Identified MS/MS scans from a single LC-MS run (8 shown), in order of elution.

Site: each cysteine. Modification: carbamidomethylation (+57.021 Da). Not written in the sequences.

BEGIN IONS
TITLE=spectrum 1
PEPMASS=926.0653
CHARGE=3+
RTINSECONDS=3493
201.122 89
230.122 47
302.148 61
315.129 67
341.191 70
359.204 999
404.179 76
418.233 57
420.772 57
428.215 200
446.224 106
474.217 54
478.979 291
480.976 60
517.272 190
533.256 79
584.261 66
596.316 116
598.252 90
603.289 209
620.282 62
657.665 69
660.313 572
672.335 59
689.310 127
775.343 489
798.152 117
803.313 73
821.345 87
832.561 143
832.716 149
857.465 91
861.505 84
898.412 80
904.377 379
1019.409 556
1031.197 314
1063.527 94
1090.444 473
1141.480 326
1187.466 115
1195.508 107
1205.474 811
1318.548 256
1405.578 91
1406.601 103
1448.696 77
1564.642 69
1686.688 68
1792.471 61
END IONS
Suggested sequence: ASSSLSSSSSSSSAASSLDADEDGPM[Oxidation]PSR [90%]
Elemental formula: C106H174N32O53S | Share of listed intensity explained: 70% | Organism: Homo sapiens | Stretches of unproven order: A1-L5, S8-S16, P25-M26, P27-R29
Assignments: 359.20 y3, 1205.47 y11, 660.31 y6, 1019.41 y9, 775.34 y7, 1090.44 y10, 904.38 y8, 1141.48 y11-CH4SO, 1318.55 y12, 603.29 y5, 428.22 b5-H2O, 689.31 b8-H2O, 596.32 y6-CH4SO, 1187.47 y11-H2O, 1195.51 b14-H2O, 446.22 b5, 1405.58 y13, 201.12 int. SL, 533.26 b6, 341.19 y3-H2O, 315.13 b4-H2O, 620.28 b7, 302.15 y5(2+)

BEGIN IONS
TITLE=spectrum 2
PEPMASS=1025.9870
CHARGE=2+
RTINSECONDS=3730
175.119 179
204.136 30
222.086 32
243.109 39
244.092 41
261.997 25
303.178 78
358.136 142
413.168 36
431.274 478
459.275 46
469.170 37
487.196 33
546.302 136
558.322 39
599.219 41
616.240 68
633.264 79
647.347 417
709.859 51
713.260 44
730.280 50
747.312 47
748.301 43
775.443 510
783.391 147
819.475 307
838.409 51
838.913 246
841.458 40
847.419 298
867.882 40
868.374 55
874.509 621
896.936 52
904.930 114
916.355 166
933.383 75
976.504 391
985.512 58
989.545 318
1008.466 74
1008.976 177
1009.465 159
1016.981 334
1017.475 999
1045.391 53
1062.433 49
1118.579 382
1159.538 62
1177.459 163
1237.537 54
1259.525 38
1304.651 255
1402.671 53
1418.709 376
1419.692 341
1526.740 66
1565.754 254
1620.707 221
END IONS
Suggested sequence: GGQDQFNWEDVKTDKQR [99%]
Elemental formula: C87H131N27O31 | Share of listed intensity explained: 76% | Organism: Homo sapiens | Stretches of unproven order: G1-Q3
Assignments: 1017.48 p-NH3(2+), 874.51 y7, 775.44 y6, 431.27 y3, 647.35 y5, 1118.58 y9, 1418.71 y11, 1016.98 p-H2O(2+), 989.55 y8, 847.42 y13(2+), 1304.65 y10, 1565.75 y12, 838.91 y13-NH3(2+), 1620.71 b14, 175.12 y1, 916.36 b8-NH3, 1177.46 b10, 783.39 y12(2+), 358.14 b4, 546.30 y4, 904.93 y14(2+), 633.26 b6, 303.18 y2, 933.38 b8, 616.24 b6-NH3, 1045.39 b9-NH3, 709.86 y11(2+), 838.41 y13-H2O(2+), 730.28 b7-NH3, 1062.43 b9, 747.31 b7, 244.09 int. QD, 243.11 b3, 469.17 b5-NH3

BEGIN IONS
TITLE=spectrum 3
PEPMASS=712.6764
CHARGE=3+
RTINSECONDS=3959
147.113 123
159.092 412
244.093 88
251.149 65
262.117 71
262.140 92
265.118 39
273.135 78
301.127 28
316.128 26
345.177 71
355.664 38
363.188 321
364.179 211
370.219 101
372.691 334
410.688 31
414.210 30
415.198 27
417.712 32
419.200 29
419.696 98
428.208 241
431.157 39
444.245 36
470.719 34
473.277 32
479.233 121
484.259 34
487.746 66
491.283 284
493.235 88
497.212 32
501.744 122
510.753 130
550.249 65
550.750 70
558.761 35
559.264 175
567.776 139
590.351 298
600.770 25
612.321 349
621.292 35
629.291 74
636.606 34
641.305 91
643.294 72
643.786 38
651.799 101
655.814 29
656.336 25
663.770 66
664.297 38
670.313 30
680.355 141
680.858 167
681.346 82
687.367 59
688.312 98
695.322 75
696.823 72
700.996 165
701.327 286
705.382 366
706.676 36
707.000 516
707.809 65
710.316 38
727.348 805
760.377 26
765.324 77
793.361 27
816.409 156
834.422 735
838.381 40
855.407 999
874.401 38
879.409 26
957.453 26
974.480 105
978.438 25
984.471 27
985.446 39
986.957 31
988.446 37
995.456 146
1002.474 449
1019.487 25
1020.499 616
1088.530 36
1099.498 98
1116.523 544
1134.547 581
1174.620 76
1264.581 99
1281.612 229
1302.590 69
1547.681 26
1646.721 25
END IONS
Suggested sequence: GGVRGGQDQFNWEDVKTDK [99%]
Elemental formula: C91H138N28O32 | Share of listed intensity explained: 81% | Organism: Homo sapiens | Stretches of unproven order: G1-R4
Assignments: 855.41 b9, 727.35 b8, 834.42 y7, 1020.50 y8, 1134.55 y9, 1116.52 b11, 707.00 p-NH3(3+), 1002.47 b10, 159.09 immonium W, 705.38 y6, 612.32 b7, 363.19 y3, 590.35 y5, 491.28 y4, 428.21 b9(2+), 1281.61 y10, 364.18 b8(2+), 559.26 y9-NH3(2+), 816.41 y7-H2O, 995.46 b18(2+), 567.78 y9(2+), 510.75 y8(2+), 147.11 y1, 501.74 b10(2+), 974.48 a10, 370.22 b4, 651.80 b12(2+), 1264.58 y10-NH3, 419.70 b9-NH3(2+), 1099.50 b11-NH3, 262.14 y2, 641.31 y10(2+), 244.09 int. QD, 273.14 int. NW-CO, 765.32 b14-NH3(2+), 696.82 y11-NH3(2+), 643.29 b12-NH3(2+), 262.12 int. FN, 345.18 y3-H2O, 550.75 b11-NH3(2+) M+1, 1302.59 b12, 550.25 b11-NH3(2+), 707.81 b13-NH3(2+), 687.37 y6-H2O, 838.38 b9-NH3, 431.16 int. WED, 985.45 b10-NH3, 710.32 b8-NH3, 355.66 b8-NH3(2+), 444.25 int. DVKT, 1088.53 a11, 706.68 p-H2O(3+), 558.76 b11(2+), 484.26 b6, 417.71 y7(2+), 473.28 y4-H2O, 419.20 b9-H2O(2+), 301.13 int. NW, 984.47 b10-H2O, 316.13 int. WE

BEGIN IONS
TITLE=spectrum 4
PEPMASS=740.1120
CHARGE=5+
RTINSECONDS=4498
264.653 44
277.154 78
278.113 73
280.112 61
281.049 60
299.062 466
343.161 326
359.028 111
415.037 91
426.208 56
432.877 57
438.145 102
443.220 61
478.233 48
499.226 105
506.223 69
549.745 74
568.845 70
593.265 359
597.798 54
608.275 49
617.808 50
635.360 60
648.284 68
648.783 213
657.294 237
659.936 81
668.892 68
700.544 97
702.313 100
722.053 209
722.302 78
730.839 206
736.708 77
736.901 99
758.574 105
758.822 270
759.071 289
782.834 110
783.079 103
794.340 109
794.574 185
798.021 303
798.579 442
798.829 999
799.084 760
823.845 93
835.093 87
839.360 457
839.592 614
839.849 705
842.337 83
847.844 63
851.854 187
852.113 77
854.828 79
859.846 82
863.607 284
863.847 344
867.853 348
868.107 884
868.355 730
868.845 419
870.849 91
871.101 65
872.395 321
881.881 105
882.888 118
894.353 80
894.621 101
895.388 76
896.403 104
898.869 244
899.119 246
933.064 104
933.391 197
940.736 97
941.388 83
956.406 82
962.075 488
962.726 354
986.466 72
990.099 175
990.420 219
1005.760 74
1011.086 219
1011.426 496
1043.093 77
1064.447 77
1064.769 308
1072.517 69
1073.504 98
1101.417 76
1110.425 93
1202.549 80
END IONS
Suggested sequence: DLNYCFSGM[Oxidation]SDHRYGDGGSTFQSTTGHCVHMR [90%]
Elemental formula: C152H222N48O53S4 | Share of listed intensity explained: 24% | Organism: Homo sapiens | Stretches of unproven order: D1-N3, G8-D16, G17-T20, C28-V29, H30-R32
Assignments: 1011.43 y27(3+) M+1, 962.08 y26(3+), 839.36 y6, 593.27 y10(2+), 343.16 b3, 657.29 y11(2+), 1011.09 y27(3+), 648.78 y11-NH3(2+), 730.84 y12(2+), 933.39 y25(3+) M+1, 499.23 y8(2+), 881.88 y16(2+), 933.06 y25(3+), 896.40 y7, 702.31 y5, 1110.43 b20-NH3(2+), 722.30 y12-NH3(2+), 1064.45 y28(3+), 736.71 p-NH3(5+), 549.75 y9(2+), 506.22 b4, 648.28 y11-H2O(2+), 443.22 y3, 478.23 a4

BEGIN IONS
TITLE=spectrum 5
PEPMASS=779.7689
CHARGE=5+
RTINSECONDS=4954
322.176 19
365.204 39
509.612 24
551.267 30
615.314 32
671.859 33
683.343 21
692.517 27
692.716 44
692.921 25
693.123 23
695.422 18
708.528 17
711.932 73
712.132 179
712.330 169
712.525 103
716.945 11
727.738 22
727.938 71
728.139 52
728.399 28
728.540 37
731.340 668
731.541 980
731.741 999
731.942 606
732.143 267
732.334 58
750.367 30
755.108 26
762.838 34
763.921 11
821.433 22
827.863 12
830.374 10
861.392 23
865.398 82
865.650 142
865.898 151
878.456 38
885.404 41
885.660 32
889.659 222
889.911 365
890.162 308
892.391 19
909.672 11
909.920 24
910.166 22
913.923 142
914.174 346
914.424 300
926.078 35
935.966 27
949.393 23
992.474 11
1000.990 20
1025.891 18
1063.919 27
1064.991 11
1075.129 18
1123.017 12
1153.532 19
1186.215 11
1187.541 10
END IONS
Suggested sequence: ELPPPSEEIKTGEDEDEEDNDALLKENESPDVRR [90%]
Elemental formula: C161H256N44O68 | Share of listed intensity explained: 57% | Organism: Homo sapiens | Stretches of unproven order: E1-L2, P5-E7, E8-E18, E26-E28, S29-R34
Assignments: 731.74 y32(5+) M+2, 731.54 y32(5+) M+1, 731.34 y32(5+), 731.94 y32(5+) M+3, 712.13 y31(5+) M+1, 712.33 y31(5+) M+2, 712.53 y31(5+) M+3, 711.93 y31(5+), 365.20 y6(2+), 878.46 y15(2+), 671.86 y11(2+), 615.31 y10(2+), 750.37 b7, 551.27 y9(2+), 728.40 y12(2+), 935.97 y16(2+), 509.61 y13(3+), 861.39 b8-H2O, 821.43 y14(2+), 322.18 b3-H2O, 1153.53 y30(3+), 763.92 y13(2+)

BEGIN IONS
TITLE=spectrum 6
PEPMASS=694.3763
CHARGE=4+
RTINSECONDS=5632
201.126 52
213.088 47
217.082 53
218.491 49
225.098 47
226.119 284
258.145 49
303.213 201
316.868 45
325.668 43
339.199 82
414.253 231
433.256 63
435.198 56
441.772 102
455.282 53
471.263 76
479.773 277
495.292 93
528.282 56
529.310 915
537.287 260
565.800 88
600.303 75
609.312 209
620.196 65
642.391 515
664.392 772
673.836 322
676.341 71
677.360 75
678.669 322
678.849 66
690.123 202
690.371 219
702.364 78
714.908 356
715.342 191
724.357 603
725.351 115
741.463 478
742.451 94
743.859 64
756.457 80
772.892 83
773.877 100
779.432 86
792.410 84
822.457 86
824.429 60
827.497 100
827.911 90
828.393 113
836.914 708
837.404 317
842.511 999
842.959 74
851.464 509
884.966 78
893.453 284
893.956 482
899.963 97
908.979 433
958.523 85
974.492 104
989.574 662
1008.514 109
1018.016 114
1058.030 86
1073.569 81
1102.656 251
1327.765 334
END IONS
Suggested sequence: KKKIEEAMDGSETPQLFTVLPEKR [99%]
Elemental formula: C122H204N32O39S | Share of listed intensity explained: 86% | Organism: Homo sapiens | Stretches of unproven order: K1-E6, P21-E22, K23-R24
Assignments: 842.51 y7, 529.31 y4, 664.39 y11(2+), 836.91 b15(2+), 989.57 y8, 724.36 b13(2+), 642.39 y5, 851.46 y15(2+), 893.96 b16(2+) M+1, 741.46 y6, 908.98 y16(2+), 714.91 y12(2+), 1327.77 y11, 678.67 b18(3+), 673.84 b12(2+), 893.45 b16(2+), 226.12 int. PQ, 479.77 b8(2+), 537.29 b9(2+), 1102.66 y9, 414.25 b7(2+), 690.37 p-NH3(4+) M+1, 609.31 b11(2+), 690.12 p-NH3(4+), 303.21 y2, 715.34 b13-H2O(2+), 828.39 b15-NH3(2+), 1008.51 b18-H2O(2+), 974.49 y17(2+), 827.50 b7, 899.96 y16-H2O(2+), 495.29 y8(2+), 827.91 b15-H2O(2+), 565.80 b10(2+), 1058.03 b19-H2O(2+), 779.43 y13(2+), 958.52 b8, 772.89 b14(2+), 339.20 int. PQL, 1073.57 b9, 756.46 b6, 471.26 b8-NH3(2+), 600.30 b11-H2O(2+), 842.96 y15-NH3(2+), 528.28 b9-H2O(2+), 217.08 int. SE, 258.15 int. EK

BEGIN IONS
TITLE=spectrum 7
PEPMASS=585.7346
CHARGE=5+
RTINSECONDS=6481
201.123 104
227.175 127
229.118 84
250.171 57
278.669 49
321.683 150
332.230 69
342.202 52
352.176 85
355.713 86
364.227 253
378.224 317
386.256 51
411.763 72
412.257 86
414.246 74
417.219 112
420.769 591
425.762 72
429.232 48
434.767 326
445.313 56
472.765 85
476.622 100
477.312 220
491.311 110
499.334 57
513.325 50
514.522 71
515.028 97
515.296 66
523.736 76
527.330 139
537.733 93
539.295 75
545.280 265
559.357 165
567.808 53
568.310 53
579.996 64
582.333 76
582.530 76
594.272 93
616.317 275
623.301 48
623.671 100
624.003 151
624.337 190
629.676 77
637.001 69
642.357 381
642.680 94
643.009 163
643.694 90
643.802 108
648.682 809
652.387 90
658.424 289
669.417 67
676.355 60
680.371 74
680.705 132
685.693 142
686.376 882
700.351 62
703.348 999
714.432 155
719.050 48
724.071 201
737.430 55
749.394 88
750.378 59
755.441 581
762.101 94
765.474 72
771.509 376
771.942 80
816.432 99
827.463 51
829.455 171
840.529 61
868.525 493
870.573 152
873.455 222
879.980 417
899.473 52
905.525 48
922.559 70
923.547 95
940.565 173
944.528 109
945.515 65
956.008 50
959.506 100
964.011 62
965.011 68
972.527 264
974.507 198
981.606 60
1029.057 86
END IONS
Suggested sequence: RKEIDLLLGQTDDTRYHVLVNLGKK [99%]
Elemental formula: C129H218N38O39 | Share of listed intensity explained: 54% | Organism: Homo sapiens | Stretches of unproven order: R1-E3, T14-Y16, G23-K25
Assignments: 686.38 y18(3+), 648.68 y17(3+), 755.44 b6, 868.53 b7, 879.98 y15(2+), 642.36 b5, 771.51 y7, 434.77 b7(2+), 378.22 b6(2+), 658.42 y6, 972.53 y17(2+), 724.07 y19(3+), 829.46 y14(2+), 559.36 y5, 714.43 y12(2+), 870.57 y8, 321.68 b5(2+), 685.69 b17(3+), 527.33 b4, 227.18 int. LL, 491.31 b8(2+), 201.12 int. ID-CO, 476.62 y12(3+), 959.51 b16(2+), 749.39 b13(2+), 412.26 int. LLGQ, 1029.06 y18(2+), 229.12 int. ID, 771.94 y13(2+), 629.68 y16(3+), 582.53 p-NH3(5+) M+1, 582.33 p-NH3(5+), 414.25 b3, 425.76 b7-H2O(2+), 332.23 y3, 964.01 y17-NH3(2+), 840.53 a7, 981.61 b8, 499.33 a4, 445.31 y4, 737.43 b6-H2O, 342.20 int. IDL, 386.26 y7(2+)
Likely interfering peptide: QKWLLLTGISAQQNR, charge 3, m/z 586.00; its peaks: 417.22 y3, 545.28 y4, 616.32 y5, 703.35 y6, 816.43 y7, 873.46 y8, 940.57 b8, 974.51 y9

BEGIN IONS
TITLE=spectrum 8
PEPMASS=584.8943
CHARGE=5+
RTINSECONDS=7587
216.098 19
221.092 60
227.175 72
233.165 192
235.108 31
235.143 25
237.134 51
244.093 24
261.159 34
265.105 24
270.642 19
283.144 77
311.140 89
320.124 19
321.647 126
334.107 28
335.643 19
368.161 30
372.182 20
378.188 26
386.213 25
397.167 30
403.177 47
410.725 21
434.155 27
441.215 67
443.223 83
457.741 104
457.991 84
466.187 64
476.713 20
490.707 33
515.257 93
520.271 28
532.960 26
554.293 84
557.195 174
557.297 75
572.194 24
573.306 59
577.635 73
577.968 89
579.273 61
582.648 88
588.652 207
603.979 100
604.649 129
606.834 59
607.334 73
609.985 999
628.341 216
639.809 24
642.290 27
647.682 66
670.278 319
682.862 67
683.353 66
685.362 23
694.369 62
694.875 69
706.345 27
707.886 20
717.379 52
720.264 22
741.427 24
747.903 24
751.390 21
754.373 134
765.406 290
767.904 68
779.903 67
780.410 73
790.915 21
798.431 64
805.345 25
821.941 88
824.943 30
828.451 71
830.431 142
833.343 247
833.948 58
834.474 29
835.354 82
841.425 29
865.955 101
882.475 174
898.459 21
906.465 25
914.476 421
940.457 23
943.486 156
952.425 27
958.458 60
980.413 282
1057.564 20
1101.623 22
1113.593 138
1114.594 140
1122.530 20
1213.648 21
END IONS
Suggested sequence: VHCCLYFIPATGHSLRPLDIEFM[Oxidation]K [99%]
Elemental formula: C132H202N34O35S3 | Share of listed intensity explained: 46% | Organism: Homo sapiens | Stretches of unproven order: V1-H2, S14-D19, I20-E21, F22-K24
Assignments: 609.99 y16(3+), 914.48 y16(2+), 670.28 b5, 980.41 b7, 833.34 b6, 882.48 y16-CH4SO(2+), 557.20 b4, 830.43 y14(2+), 865.96 y15(2+), 577.97 y15(3+) M+1, 780.41 y13(2+) M+1, 577.64 y15(3+), 682.86 y11(2+), 441.22 y3, 779.90 y13(2+), 647.68 y17(3+), 683.35 y5, 798.43 y14-CH4SO(2+), 833.95 y15-CH4SO(2+), 237.13 b2, 490.71 b7(2+), 397.17 b3, 520.27 y13(3+), 434.16 int. CCL, 805.35 a6, 747.90 y13-CH4SO(2+), 751.39 y12(2+), 335.64 b5(2+)

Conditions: Biological source: Homo sapiens. Sample conditions: strain: HEK293T; material: cells. Peptides were generated by digestion with trypsin. The spectra were recorded with HCD fragmentation.